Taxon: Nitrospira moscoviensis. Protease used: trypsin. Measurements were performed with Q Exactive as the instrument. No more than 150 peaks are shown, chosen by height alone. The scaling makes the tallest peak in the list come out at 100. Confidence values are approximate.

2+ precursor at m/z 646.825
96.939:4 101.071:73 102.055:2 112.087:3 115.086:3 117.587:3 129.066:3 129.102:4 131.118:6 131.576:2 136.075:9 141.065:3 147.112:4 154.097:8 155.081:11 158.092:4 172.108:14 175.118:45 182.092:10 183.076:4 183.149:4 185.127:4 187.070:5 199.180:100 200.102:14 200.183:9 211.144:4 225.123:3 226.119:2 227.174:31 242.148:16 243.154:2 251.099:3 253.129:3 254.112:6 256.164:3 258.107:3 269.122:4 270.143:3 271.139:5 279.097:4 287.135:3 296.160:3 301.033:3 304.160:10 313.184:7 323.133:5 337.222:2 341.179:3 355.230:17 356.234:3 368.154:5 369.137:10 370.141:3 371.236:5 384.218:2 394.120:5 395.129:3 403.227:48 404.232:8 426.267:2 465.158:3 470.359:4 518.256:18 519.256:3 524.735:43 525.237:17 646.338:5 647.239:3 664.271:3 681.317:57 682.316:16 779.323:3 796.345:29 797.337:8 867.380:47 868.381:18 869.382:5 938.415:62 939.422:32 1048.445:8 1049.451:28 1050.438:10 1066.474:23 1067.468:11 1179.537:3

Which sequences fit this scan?
LLQAADYDVER
Probability: 0.99

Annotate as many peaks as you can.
[(101.07, "imm(Q)"), (102.06, "imm(E)"), (112.09, "imm(R-NH3)"), (136.08, "imm(Y)"), (158.09, "y1-NH3"), (172.11, "int QA-CO"), (175.12, "y1"), (187.07, "int AD"), (199.18, "a2"), (200.10, "int QA"), (200.18, "a2 isotope"), (227.17, "b2"), (242.15, "int LQ"), (251.10, "int DY-CO"), (258.11, "int AAD"), (271.14, "int QAA"), (279.10, "int DY"), (287.14, "y2-NH3"), (304.16, "y2"), (313.18, "int LQA"), (337.22, "b3-H2O"), (355.23, "b3"), (356.23, "b3 isotope"), (394.12, "int DYD"), (403.23, "y3"), (404.23, "y3 isotope"), (426.27, "b4"), (465.16, "int ADYD"), (518.26, "y4"), (519.26, "y4 isotope"), (524.74, "y9-H2O^2"), (525.24, "y9-H2O^2 isotope"), (681.32, "y5"), (682.32, "y5 isotope"), (779.32, "y6-NH3"), (796.35, "y6"), (867.38, "y7"), (868.38, "y7 isotope"), (869.38, "y7 2nd isotope"), (938.42, "y8"), (939.42, "y8 isotope"), (1049.45, "y9-NH3"), (1066.47, "y9"), (1067.47, "y9 isotope")]

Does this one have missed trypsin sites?
None.

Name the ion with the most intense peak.
The ion observed at m/z 199.180 is a2. It represents the first 2 residues (LL), charge 1+, minus CO.